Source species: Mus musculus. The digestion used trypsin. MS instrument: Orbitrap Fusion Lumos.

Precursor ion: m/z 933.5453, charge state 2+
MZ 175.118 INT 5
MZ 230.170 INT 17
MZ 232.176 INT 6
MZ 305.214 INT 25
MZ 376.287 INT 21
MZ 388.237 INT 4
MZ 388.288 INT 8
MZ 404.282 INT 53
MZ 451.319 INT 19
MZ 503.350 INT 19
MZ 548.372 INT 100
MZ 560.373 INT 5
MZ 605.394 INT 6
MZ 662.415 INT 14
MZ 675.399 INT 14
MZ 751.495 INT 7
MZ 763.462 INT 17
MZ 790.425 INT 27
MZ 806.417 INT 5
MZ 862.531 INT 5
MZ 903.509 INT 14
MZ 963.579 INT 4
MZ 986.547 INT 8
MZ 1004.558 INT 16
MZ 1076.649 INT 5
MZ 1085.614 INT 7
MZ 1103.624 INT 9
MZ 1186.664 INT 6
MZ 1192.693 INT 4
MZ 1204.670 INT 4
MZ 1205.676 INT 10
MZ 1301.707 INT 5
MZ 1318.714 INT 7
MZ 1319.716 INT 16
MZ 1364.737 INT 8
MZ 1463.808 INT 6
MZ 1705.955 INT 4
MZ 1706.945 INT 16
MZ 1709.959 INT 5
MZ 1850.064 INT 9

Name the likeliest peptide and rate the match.
[TMTpro]-VVGDDLTVTNPK[TMTpro]
Chance of being right: 99%

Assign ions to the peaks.
305.214 whole tag, 376.287 a1+, 404.282 b1+, 451.319 y1+, 503.350 b2+, 548.372 y2+, 560.373 b3+, 662.415 y3+, 675.399 b4+, 763.462 y4+, 790.425 b5+, 862.531 y5+, 903.509 b6+, 963.579 y6+, 986.547 b7-H2O+, 1004.558 b7+, 1085.614 b8-H2O+, 1103.624 b8+, 1186.664 b9-H2O+, 1204.670 b9+, 1318.714 b10+